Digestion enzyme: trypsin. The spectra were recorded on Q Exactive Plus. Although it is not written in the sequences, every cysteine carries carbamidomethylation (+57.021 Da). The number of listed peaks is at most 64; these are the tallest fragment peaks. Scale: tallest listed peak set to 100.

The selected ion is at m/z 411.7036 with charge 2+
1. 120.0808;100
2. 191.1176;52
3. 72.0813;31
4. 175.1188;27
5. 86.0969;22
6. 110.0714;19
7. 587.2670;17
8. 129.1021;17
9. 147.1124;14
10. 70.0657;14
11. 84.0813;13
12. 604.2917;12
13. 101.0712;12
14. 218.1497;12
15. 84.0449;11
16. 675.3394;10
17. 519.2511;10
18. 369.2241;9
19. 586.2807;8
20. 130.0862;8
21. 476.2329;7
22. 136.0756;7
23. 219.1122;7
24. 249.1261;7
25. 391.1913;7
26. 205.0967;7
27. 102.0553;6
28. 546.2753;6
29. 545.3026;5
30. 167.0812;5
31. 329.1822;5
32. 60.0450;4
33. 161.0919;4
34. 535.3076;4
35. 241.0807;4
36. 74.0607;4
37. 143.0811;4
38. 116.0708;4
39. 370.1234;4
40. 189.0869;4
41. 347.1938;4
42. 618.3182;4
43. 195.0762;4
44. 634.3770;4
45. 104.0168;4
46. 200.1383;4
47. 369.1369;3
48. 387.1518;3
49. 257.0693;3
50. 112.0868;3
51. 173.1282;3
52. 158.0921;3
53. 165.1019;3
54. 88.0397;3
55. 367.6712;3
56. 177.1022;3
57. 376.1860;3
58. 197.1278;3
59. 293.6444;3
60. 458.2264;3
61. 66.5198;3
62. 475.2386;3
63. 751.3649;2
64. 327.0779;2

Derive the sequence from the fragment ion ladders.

The neutral mass is 821.393 Da for the 2+ precursor at m/z 411.7036.

y ladder as read from the C-terminus, with water plus a proton (19.018) as the base:
y1 147.1124: +128.0946 = K
y2 218.1497: +71.0373 = A
y3 347.1938: +129.0441 = E
y4 476.2329: +129.0391 = E
y5 604.2917: +128.0588 = Q
y6 751.3649: +147.0732 = F
Step from the last y ion to MH+: 71.04 = A

Answer: the peptide is AFQEEAK, with calculated mass 821.392 Da.

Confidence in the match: 0.99
Peaks accounted for:
E-H2O immonium 84.0449
K-NH3 immonium 84.0813
Q immonium 101.0712
E immonium 102.0553
F immonium 120.0808
y1-H2O 129.1021
y1-NH3 130.0862
y1 147.1124
a2 191.1176
y2-H2O 200.1383
y2 218.1497
b2 219.1122
y5-H2O²⁺ 293.6444
y3-H2O 329.1822
y3 347.1938
y6-NH3²⁺ 367.6712
int QEE-H2O 369.1369
y6²⁺ 376.1860
int QEE 387.1518
y4-H2O 458.2264
y4 476.2329
y5-H2O 586.2807
y5-NH3 587.2670
y5 604.2917
y6 751.3649